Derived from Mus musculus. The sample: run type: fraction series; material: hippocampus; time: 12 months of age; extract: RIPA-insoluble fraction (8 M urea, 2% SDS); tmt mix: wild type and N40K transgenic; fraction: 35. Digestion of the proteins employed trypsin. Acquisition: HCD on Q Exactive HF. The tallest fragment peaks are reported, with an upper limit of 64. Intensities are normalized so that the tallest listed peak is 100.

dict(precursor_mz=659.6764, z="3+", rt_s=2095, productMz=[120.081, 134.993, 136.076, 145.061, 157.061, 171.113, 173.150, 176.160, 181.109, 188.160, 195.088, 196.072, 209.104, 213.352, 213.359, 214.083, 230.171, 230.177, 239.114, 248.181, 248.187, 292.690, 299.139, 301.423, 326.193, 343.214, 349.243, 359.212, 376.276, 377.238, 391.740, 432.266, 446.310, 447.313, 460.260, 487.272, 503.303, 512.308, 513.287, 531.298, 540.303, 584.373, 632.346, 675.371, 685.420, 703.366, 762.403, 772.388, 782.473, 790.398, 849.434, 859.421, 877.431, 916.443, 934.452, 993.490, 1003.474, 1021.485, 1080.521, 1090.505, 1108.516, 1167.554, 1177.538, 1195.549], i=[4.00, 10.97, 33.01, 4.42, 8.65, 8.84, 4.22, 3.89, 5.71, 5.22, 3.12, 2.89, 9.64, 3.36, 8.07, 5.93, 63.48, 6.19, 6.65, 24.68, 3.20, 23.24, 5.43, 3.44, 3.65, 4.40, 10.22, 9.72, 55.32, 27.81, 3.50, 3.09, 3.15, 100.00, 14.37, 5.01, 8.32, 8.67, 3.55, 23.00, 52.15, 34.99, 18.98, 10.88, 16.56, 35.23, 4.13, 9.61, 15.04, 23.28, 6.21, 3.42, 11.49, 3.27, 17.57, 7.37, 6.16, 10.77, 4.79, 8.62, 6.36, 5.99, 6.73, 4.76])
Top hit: (+229.16)-FYYSSGSSSPTHAK(+229.16)
Conf.: 0.99
Molecular formula: C84[13C]8H135N19[15N]2O27
Observed mass: 1976.007 Da
Order not fixed by the main ion series: none
Fragment assignments: imm. F (120.081), imm. Y (136.076), internal SG (145.061), internal HA-CO (181.109), internal HA (209.104), cleaved tag (230.171), internal TH (239.114), y(3)++ (292.690), y(4)++ (343.214), a(1)+ (349.243), y(1)+ (376.276), b(1)+ (377.238), y(5)++ (391.740), y(2)+ (447.313), a(2)+ (512.308), y(8)-H2O++ (513.287), b(2)+ (540.303), y(3)+ (584.373), a(3)+ (675.371), y(4)+ (685.420), b(3)+ (703.366), a(4)+ (762.403), b(4)-H2O+ (772.388), y(5)+ (782.473), b(4)+ (790.398), a(5)+ (849.434), b(5)-H2O+ (859.421), b(5)+ (877.431), b(6)-H2O+ (916.443), b(6)+ (934.452), a(7)+ (993.490), b(7)-H2O+ (1003.474), b(7)+ (1021.485), a(8)+ (1080.521), b(8)-H2O+ (1090.505), b(8)+ (1108.516), a(9)+ (1167.554), b(9)-H2O+ (1177.538), b(9)+ (1195.549)